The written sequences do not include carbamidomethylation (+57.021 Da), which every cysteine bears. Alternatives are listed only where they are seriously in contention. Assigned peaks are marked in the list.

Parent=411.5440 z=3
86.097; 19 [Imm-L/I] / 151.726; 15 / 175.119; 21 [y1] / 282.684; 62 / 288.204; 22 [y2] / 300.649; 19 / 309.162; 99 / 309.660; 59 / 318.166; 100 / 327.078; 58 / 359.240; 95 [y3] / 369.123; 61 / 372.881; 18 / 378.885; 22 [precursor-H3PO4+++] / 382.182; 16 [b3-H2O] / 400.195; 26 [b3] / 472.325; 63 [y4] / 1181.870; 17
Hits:
#1 ERNPS[Phospho]PLALR | 99%
Modifications: phosphorylation on S5
Calculated monoisotopic mass: 1231.6074 Da
Error: +2.2 ppm
Protein match: NFX1-type zinc finger-containing protein 1 homolog (znfx-1, E9P860)
Location: 526-535
Organism: Caenorhabditis elegans
Measured neutral mass: 1231.610 Da
Order taken from the database: E1-N3, P4-P6

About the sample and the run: The specimen is from Caenorhabditis elegans. Experimental condition: material: whole animals, neuronal proteins labelled by TurboID; genotype: pkc-1(nj3) loss of function; pan-neuronal TurboID; time: young adult; extract: streptavidin-enriched proteins, phosphopeptides. Protease used: trypsin. The instrument was Q Exactive HF, and the fragmentation method was HCD.